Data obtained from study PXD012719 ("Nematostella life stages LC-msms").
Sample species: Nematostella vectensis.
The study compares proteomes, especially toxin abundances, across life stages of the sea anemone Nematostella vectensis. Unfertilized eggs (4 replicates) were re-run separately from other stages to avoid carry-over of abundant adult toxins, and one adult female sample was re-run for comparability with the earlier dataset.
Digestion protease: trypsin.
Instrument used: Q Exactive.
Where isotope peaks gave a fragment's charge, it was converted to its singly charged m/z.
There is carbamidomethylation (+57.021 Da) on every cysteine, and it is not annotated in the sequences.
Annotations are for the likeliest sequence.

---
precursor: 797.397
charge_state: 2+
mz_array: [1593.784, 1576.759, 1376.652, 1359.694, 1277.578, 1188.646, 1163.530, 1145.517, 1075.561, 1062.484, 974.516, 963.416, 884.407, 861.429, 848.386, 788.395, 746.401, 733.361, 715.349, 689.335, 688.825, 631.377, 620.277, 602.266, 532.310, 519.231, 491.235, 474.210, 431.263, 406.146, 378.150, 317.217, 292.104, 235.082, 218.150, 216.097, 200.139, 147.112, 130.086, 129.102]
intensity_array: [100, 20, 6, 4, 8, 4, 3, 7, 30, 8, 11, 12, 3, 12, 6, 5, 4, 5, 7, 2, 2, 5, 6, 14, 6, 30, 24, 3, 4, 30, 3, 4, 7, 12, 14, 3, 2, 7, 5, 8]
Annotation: {"147.112": "y(1) +K", "218.150": "y(2) +A", "317.217": "y(3) +V", "431.263": "y(4) +N", "532.310": "y(5) +T", "631.377": "y(6) +V", "746.401": "y(7) +D", "861.429": "y(8) +D", "974.516": "y(9) +L", "1075.561": "y(10) +T", "1188.646": "y(11) +I", "235.082": "b(2) +HN(-nh3)", "292.104": "b(3) +G", "406.146": "b(4) +N", "519.231": "b(5) +I", "620.277": "b(6) +T", "733.361": "b(7) +L", "848.386": "b(8) +D", "963.416": "b(9) +D", "1062.484": "b(10) +V", "1163.530": "b(11) +T", "1277.578": "b(12) +N", "1376.652": "b(13) +V", "688.825": "b(13)++", "129.102": "y(1)-H2O", "130.086": "y(1)-NH3", "200.139": "y(2)-H2O", "602.266": "b(6)-H2O", "715.349": "b(7)-H2O", "1145.517": "b(11)-H2O", "378.150": "a(4)", "491.235": "a(5)", "788.395": "p-H2O++", "1593.784": "p", "216.097": "internal TN"}
Rank 1: HN(-nh3)GNITLDDVTNVAK
How sure: 75%
Not ruled out: other (25%)
Neutral mass: 1592.779 Da